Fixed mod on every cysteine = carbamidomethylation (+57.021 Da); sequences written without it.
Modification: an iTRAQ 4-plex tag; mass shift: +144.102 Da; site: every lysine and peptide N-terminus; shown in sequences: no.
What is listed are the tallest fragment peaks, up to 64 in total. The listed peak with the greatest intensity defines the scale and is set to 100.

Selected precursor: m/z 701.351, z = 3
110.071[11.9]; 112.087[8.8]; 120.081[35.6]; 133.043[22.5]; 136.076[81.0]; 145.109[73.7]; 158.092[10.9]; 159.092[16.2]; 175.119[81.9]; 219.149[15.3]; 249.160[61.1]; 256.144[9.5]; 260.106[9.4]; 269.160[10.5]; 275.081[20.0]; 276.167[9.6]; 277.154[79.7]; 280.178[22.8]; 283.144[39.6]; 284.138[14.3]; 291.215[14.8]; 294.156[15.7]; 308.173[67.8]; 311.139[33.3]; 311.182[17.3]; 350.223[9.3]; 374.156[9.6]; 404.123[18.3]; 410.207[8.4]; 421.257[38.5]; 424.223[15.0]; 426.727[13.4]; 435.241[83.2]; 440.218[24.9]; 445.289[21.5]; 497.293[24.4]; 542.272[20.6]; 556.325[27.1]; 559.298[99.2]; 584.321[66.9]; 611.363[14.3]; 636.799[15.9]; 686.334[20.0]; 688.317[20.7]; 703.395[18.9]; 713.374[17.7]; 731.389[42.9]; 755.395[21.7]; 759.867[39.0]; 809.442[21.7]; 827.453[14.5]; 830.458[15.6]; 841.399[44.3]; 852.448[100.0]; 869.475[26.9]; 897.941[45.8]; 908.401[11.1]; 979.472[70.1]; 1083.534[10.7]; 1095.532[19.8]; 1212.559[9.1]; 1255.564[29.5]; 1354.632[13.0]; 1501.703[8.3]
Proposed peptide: YLYFVCNEPGRPWTR - 0.99
Mods: only the fixed ones | Chemical formula: C95[13C]3H140N25[15N]O24S | Matched intensity: 83% | Organism: Mus musculus | Neutral mass: 2101.031 Da | Order not fixed by the main ion series: C6-E8, P9-R11, P12-W13
Peak labels:
112.087	Imm-R-NH3
120.081	Imm-F
133.043	Imm-C(cam)
136.076	Imm-Y
145.109	intact tag
158.092	y1-NH3+
159.092	Imm-W
175.119	y1+
249.160	int LY-CO
256.144	int PW-CO
260.106	int VC
275.081	int CN
276.167	y2+
277.154	int LY
280.178	a1+
283.144	int YF-CO
284.138	int PW
308.173	b1+
311.139	int YF
311.182	int PGR
404.123	int CNE
410.207	int YFV
421.257	b2+
424.223	int LYF
426.727	y7-NH3++
435.241	y7++
542.272	y4-NH3+
556.325	a3+
559.298	y4+
584.321	b3+
636.799	y10++
686.334	y11++
703.395	a4+
713.374	b4-H2O+
731.389	b4+
755.395	y6-NH3+
759.867	y12++
830.458	b5+
841.399	y13++
852.448	y7-NH3+
869.475	y7+
897.941	y14++
1095.532	y9-NH3+
1255.564	y10-NH3+
1354.632	y11-NH3+
1501.703	y12-NH3+

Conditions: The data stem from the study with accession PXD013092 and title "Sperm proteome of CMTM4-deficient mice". Sample species: Mus musculus. Sample details: material: sperm; itraq mix: Cmtm4 knockout and wild type. Digestion of the proteins employed trypsin. Source instrument: Q Exactive.